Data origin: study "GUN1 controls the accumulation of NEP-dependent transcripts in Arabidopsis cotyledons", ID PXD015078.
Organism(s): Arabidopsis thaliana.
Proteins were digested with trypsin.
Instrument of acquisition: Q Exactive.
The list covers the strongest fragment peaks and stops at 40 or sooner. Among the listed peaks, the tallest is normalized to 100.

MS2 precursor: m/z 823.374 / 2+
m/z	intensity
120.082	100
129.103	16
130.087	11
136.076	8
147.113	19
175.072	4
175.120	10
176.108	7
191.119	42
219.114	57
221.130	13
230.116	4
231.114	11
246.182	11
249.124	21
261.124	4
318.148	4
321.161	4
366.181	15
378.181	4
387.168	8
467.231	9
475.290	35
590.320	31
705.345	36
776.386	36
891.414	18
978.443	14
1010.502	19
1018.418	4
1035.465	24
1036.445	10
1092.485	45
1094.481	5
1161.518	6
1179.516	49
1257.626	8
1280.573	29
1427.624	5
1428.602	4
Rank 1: AFFTSGGSDAN(+0.98)DTQVK
Est. probability: 0.99
Other contenders: -
Mods: deamidation on N11; Intensity explained: 86%; Neutral mass: 1644.733 Da; Residues the ladder does not order: A1-F2, T13-Q14
Explained peaks:
y1 147.11
y2 246.18
y4 475.29
y5 590.32
y6 705.35
y7 776.39
y8 891.41
y9 978.44
y10 1035.47
y11 1092.49
y12 1179.52
y13 1280.57
y14 1427.62
b2 219.11
b3 366.18
b4 467.23
y1-H2O 129.10
y1-NH3 130.09
y12-H2O 1161.52
a2 191.12
int(FT-CO) 221.13
int(TQ) 230.12
int(FT-H2O) 231.11
int(FT) 249.12
F immonium 120.08